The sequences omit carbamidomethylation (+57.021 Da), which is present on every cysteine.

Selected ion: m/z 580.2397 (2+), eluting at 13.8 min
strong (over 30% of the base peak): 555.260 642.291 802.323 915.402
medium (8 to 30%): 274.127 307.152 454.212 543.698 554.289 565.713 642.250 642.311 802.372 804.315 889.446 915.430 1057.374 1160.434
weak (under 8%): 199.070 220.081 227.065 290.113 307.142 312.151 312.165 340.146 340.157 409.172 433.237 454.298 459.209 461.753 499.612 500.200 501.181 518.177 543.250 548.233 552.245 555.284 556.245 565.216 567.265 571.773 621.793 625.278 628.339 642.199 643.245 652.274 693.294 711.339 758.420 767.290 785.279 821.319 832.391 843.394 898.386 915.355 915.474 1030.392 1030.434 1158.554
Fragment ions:
307.142  y2
454.212  y3
555.260  y4
642.291  y5
802.323  y6
915.402  y7
1030.434  y8
898.386  y7-17
227.065  b2-18
Candidates: {"EN[Deamidated]LCSTFCK": "high"}
Elemental formula: C47H74N12O18S2 | Matched intensity: 44% | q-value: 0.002 | Organism: Bos taurus | Measured neutral mass: 1158.465 Da | Order not fixed by the main ion series: C8-K9

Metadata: The analysed material came from Oryza sativa. Sample conditions: strain: Zhonghua 11; genotype: pAct::DNR1-Flag transgenic; treatment: anti-Flag co-immunoprecipitation of DNR1-Flag; extract: anti-Flag immunoprecipitate, gel band. Digest: trypsin. These are CID spectra acquired on autoflex.